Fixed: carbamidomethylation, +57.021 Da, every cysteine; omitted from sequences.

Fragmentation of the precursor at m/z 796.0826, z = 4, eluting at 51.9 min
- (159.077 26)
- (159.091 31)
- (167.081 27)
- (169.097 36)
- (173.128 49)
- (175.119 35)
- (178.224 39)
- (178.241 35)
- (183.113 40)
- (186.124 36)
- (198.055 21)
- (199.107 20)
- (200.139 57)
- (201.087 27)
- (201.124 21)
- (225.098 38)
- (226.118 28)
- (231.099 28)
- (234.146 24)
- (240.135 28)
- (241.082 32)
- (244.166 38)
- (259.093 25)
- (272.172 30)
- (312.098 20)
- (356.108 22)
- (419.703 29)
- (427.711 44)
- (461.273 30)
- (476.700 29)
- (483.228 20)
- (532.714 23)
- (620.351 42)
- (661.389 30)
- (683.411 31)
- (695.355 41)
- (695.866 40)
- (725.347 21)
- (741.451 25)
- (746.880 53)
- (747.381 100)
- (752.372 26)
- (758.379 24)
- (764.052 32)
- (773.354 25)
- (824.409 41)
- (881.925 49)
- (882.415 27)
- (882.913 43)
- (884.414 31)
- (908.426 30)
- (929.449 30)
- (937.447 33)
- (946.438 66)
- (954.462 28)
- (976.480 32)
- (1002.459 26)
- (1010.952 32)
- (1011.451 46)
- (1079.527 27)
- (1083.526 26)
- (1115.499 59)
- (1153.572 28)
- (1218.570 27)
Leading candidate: NVRS(+79.97)DVS(+79.97)DQEEDEESERCPVSINLSK
P(correct): 90%
Close rivals: none found
Modifications: phosphorylation on S4 and phosphorylation on S7
Explained intensity: 21%
Backbone bonds with an ion: 8 of 25
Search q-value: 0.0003
Fragment ions: 186.124 is a2, 234.146 is y2, 461.273 is y4, 661.389 is y6, 695.355 is y12++, 824.409 is y14++, 881.925 is y15++, 937.447 is y16-H2O++, 946.438 is y16++, 1002.459 is y17-NH3++, 1010.952 is y17++, 1011.451 is y17++ isotope

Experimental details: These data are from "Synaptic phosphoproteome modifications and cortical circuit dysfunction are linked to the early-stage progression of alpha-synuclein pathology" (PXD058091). The sample under study is from Mus musculus. Conditions of this sample: strain: C57; material: sensorimotor cortex homogenate; treatment: monomeric alpha-synuclein (control); time: 3 months post-injection; extract: phosphopeptide enrichment (PolyMAC). Proteolysis was carried out with trypsin. The measurements used Orbitrap Fusion Lumos as the mass spectrometer and HCD for fragmentation.